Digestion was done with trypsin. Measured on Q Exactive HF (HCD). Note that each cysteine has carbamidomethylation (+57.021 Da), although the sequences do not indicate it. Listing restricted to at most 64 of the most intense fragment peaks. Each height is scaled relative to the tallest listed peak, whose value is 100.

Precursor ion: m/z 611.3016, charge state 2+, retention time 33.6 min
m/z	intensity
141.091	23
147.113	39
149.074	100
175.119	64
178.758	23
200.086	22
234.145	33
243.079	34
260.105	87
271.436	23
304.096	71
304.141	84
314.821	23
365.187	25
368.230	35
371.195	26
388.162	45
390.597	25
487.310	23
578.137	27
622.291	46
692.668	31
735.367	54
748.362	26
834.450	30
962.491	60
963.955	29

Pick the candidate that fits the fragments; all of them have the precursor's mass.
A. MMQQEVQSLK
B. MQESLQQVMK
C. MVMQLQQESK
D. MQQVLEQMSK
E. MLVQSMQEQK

Choice D, MQQVLEQMSK.

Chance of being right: 99%
Matched peaks: 147.113 y1 | 234.145 y2 | 243.079 b2-NH3 | 260.105 b2 | 365.187 y3 | 371.195 LEQ internal | 388.162 b3 | 622.291 y5 | 735.367 y6 | 834.450 y7 | 962.491 y8